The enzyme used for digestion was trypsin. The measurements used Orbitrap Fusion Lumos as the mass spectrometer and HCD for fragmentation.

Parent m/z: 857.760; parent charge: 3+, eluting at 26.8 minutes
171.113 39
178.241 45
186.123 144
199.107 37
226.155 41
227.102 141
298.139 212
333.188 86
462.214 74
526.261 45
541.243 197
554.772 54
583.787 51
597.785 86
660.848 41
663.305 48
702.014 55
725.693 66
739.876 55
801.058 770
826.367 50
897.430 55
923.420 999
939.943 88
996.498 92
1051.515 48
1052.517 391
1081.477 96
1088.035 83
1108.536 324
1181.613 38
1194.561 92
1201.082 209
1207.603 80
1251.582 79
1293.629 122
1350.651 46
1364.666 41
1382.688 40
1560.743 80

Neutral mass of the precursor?
2570.258 Da, i.e. (m/z − 1.00728) × 3.

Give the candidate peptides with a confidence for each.
AVPEAPKGGEAEDLVGKPYSQDASR
P(correct): 0.99

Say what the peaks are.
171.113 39 b(2)
178.241 45 ?
186.123 144 KG internal
199.107 37 PE-CO internal
226.155 41 PK internal
227.102 141 PE internal
298.139 212 PEA internal
333.188 86 y(3)
462.214 74 y(8)²⁺
526.261 45 y(9)²⁺
541.243 197 ?
554.772 54 y(10)²⁺
583.787 51 ?
597.785 86 ?
660.848 41 y(12)²⁺
663.305 48 y(6)
702.014 55 ?
725.693 66 ?
739.876 55 ?
801.058 770 y(23)³⁺
826.367 50 y(7)
897.430 55 ?
923.420 999 y(8)
939.943 88 y(18)²⁺
996.498 92 ?
1051.515 48 y(9)
1052.517 391 y(20)²⁺
1081.477 96 ?
1088.035 83 y(21)²⁺
1108.536 324 y(10)
1181.613 38 ?
1194.561 92 ?
1201.082 209 y(23)²⁺
1207.603 80 y(11)
1251.582 79 b(13)
1293.629 122 ?
1350.651 46 ?
1364.666 41 b(14)
1382.688 40 ?
1560.743 80 ?